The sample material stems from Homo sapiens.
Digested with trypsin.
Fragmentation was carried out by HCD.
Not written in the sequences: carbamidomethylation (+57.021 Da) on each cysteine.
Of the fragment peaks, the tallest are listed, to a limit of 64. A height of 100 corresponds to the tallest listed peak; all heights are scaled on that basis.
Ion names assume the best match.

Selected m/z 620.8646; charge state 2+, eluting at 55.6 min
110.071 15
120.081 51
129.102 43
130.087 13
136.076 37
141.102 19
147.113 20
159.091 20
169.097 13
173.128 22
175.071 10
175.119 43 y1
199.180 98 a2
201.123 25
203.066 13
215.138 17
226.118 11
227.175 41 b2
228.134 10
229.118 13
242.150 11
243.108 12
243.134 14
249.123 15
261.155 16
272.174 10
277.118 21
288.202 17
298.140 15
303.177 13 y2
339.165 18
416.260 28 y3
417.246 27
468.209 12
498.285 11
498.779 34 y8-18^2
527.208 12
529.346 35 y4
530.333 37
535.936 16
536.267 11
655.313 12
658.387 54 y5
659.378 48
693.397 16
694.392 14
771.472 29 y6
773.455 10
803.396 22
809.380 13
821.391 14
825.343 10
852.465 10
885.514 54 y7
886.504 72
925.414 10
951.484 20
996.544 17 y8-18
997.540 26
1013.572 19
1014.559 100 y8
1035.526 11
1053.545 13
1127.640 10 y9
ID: LLQ[Deamidated]NLEILQR
Match confidence: likely, 70%
Other contenders: LLQN[Deamidated]LEILQR [unlikely, 30%]
Too few site-determining ions to place the modification firmly.
From protein: Oxysterol-binding protein-related protein 6 (OSBPL6, Q9BZF3)
Protein's organism: Homo sapiens